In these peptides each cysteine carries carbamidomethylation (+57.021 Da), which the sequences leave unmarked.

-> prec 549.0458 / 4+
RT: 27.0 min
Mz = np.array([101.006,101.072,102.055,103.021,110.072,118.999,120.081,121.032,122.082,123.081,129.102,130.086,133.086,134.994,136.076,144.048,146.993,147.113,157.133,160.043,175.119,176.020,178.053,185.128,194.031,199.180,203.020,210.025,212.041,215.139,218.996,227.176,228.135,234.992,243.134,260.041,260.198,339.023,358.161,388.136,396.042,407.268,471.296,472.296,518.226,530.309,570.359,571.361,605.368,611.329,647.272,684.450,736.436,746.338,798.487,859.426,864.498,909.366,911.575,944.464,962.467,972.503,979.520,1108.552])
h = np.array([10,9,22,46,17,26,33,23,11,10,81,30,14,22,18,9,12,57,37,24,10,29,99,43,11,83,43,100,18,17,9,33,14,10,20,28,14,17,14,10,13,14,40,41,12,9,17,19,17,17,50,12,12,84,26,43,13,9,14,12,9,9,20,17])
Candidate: KMEEEVLLLEDQNSKFIK
Estimated probability: 99%
Close rivals: nothing close
Elemental formula: C97H161N23O32S | Mass error: +6.5 ppm | Backbone bonds with an ion: 12 of 17 | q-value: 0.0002 | Residues the ladder does not order: K1-E4, N13-K15
Marked peaks:
147.113  y1
260.198  y2
407.268  y3
736.436  y6
864.498  y7
979.520  y8
1108.552  y9
611.329  y10(2+)
518.226  b4
647.272  b5
746.338  b6
859.426  b7
972.503  b8
129.102  y1-H2O
130.086  y1-NH3
605.368  y5-NH3
358.161  int(EEV)
388.136  int(EEE)
101.072  Imm-Q
102.055  Imm-E
120.081  Imm-F

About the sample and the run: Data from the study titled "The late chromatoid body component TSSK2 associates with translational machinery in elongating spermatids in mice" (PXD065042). Organism: Mus musculus. Sample conditions: strain: C57BL/6; material: testis lysate; treatment: anti-TSSK2 immunoprecipitation; extract: co-immunoprecipitation on Protein G beads. Digestion protease: trypsin. Precursors were fragmented using HCD; instrument: Q Exactive HF.